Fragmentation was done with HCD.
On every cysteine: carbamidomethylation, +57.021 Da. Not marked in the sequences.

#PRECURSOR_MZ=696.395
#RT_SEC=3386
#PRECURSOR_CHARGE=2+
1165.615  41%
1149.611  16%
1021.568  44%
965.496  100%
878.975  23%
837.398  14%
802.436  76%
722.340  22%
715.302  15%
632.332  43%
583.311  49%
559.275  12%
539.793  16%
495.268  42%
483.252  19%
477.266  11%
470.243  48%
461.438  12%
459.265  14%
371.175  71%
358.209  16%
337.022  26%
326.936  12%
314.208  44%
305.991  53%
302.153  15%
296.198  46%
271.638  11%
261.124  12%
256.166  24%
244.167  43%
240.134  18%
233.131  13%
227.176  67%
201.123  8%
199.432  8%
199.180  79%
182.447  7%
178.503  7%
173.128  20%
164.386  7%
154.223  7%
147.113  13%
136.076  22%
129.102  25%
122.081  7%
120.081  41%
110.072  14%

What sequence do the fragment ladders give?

At charge 2+, a precursor m/z of 696.395 gives a neutral mass of 1390.775 Da.

y-ion ladder, read starting at the C-terminus, from H2O plus a proton (19.018):
y1 147.113: +128.095 = K
y2 244.167: +97.054 = P
y3 358.209: +114.042 = N
y4 495.268: +137.059 = H
y5 632.332: +137.064 = H
y7 802.436: +170.104 = a gap consistent with A + V, or G + L/I
y8 965.496: +163.060 = Y
y10 1165.615: +200.119 = a gap consistent with L/I + S, or T + V
MH+ exceeds the last y ion by 226.17, corresponding to possibly L/I + L/I

The b ions, taken from the N-terminus, build up from a proton (1.007):
b2 227.176: +226.169 = possibly L/I + L/I
b3 314.208: +87.032 = S

Between the cleavages of b 314.208 and y 965.496, by the precursor mass: 113.09 = L/I

Together the steps give <gap 226.169>SLY<gap 170.104>HHNPK, with each open stretch written as its mass. L = Leu or Ile.

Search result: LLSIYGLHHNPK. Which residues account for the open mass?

Gap 226.169 -> LL (226.168)
Gap 170.104 -> GL (170.106)
Total: 1390.772 Da calculated, 1390.775 Da from the precursor.

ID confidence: 0.99
Fragment ions:
110.072: immonium H
129.102: y1-H2O
136.076: immonium Y
147.113: y1
173.128: internal-LS-CO
199.180: a2
201.123: internal-LS
227.176: b2
244.167: y2
296.198: b3-H2O
314.208: b3
358.209: y3
483.252: y8^2
495.268: y4
539.793: y9^2
583.311: y10^2
632.332: y5
802.436: y7
965.496: y8
1165.615: y10